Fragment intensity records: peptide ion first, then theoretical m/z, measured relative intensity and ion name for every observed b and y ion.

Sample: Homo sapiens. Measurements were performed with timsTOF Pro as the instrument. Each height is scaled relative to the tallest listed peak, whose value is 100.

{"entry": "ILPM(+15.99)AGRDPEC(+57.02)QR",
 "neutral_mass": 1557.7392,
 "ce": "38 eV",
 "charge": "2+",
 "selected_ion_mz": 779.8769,
 "mz_values": [303.178, 463.208, 689.304, 755.423, 804.331, 870.450, 1096.546],
 "intensity_values": [78, 10, 100, 34, 30, 54, 27],
 "annotation": ["y2+", "y3+", "y5+", "b7+", "y6+", "b8+", "b10+"]}

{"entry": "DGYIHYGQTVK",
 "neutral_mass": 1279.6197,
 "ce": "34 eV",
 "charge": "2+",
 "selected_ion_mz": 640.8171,
 "mz_values": [246.181, 336.119, 347.229, 449.203, 475.287, 532.309, 586.262, 695.372, 749.325, 806.347, 832.431, 934.405, 945.515, 1035.453, 1108.579, 1134.521],
 "intensity_values": [10, 40, 24, 34, 20, 84, 55, 100, 13, 17, 64, 27, 20, 17, 8, 13],
 "annotation": ["y2+", "b3+", "y3+", "b4+", "y4+", "y5+", "b5+", "y6+", "b6+", "b7+", "y7+", "b8+", "y8+", "b9+", "y9+", "b10+"]}

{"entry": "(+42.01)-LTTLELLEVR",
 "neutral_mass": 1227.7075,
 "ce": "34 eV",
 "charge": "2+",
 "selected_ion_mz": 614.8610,
 "mz_values": [257.150, 274.187, 358.197, 403.230, 471.281, 516.314, 600.324, 629.398, 713.408, 758.441, 871.525, 972.572, 1073.620],
 "intensity_values": [26, 39, 16, 20, 36, 50, 35, 71, 25, 100, 54, 86, 39],
 "annotation": ["b2+", "y2+", "b3+", "y3+", "b4+", "y4+", "b5+", "y5+", "b6+", "y6+", "y7+", "y8+", "y9+"]}

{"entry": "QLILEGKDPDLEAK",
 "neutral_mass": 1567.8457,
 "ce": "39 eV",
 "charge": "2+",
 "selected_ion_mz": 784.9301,
 "mz_values": [218.150, 242.150, 347.193, 355.234, 460.277, 468.318, 597.361, 654.382, 672.356, 787.383, 897.504, 915.478, 972.500, 1101.542, 1109.584, 1214.626, 1222.668, 1327.710, 1351.710],
 "intensity_values": [80, 63, 50, 100, 67, 56, 48, 11, 98, 53, 49, 11, 56, 66, 46, 11, 12, 31, 11],
 "annotation": ["y2+", "b2+", "y3+", "b3+", "y4+", "b4+", "b5+", "b6+", "y6+", "y7+", "b8+", "y8+", "y9+", "y10+", "b10+", "y11+", "b11+", "y12+", "b12+"]}